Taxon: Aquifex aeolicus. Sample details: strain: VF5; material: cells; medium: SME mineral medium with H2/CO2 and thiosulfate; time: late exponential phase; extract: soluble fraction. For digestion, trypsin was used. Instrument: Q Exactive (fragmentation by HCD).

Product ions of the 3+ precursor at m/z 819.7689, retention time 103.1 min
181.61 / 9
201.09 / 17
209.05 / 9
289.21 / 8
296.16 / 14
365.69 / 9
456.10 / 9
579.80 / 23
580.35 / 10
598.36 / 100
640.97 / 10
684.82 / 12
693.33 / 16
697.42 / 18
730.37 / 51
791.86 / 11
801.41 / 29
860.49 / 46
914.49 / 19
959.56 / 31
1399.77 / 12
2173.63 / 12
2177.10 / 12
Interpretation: EALSSPEGKDVNTGLVYVPPASVK, probability 90%
Mods: none
Calculated mass: 2456.2799 Da
Precursor mass error: +2.0 ppm
Bond coverage: 6 of 23
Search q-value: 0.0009
Source protein: Succinyl-CoA ligase alpha subunit (sucD1, O67729)
Taxon: Aquifex aeolicus
Observed mass: 2456.285 Da
Order not shown by the fragments: E1-A2, L3-G14, P19-K24
Labelled peaks:
- 201.09: b2
- 296.16: b3-H2O
- 580.35: y6-H2O
- 598.36: y6
- 684.82: b14-NH3(2+)
- 693.33: b14(2+)
- 697.42: y7
- 860.49: y8
- 959.56: y9